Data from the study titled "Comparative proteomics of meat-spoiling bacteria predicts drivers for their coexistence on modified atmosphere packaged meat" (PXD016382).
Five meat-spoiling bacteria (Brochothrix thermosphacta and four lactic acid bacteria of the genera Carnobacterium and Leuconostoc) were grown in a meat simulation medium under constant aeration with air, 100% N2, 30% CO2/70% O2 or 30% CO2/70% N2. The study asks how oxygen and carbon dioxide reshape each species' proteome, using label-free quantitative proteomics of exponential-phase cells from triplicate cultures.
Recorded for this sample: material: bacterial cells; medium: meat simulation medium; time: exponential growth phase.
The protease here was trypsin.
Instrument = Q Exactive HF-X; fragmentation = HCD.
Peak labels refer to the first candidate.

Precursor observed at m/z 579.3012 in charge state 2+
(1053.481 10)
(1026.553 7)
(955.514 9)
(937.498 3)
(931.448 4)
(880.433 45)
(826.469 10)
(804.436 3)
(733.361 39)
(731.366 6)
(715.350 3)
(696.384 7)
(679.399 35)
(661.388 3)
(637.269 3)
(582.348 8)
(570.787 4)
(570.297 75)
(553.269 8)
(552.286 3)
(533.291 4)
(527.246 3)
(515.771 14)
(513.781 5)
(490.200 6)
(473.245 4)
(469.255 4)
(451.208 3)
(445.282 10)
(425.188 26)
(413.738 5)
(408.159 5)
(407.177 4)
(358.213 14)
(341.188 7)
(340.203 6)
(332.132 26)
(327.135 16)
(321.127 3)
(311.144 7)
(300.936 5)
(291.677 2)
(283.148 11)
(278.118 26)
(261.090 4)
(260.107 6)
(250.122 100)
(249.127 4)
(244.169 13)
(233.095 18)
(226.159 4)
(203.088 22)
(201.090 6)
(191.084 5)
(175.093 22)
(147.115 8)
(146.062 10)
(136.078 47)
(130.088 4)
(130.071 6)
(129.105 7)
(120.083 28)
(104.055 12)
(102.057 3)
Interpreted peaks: 147.115 is y1 +K; 445.282 is y4 +GQL; 582.348 is y5 +H; 291.677 is y5++; 679.399 is y6 +P; 340.203 is y6++; 826.469 is y7 +F; 413.738 is y7++; 955.514 is y8 +E; 1026.553 is y9 +A; 513.781 is y9++; 203.088 is b2 +MA; 332.132 is b3 +E; 129.105 is y1-H2O; 130.088 is y1-NH3; 937.498 is y8-H2O; 469.255 is y8-H2O++; 175.093 is a2; 570.297 is p-H2O++; 570.787 is p-NH3++; 533.291 is int PHGQL; 102.057 is imm(E); 104.055 is imm(M); 120.083 is imm(F)
Proposed sequence: MAEFPHGQLK 99%
Chemical formula: C52H80N14O14S
Intensity explained: 38%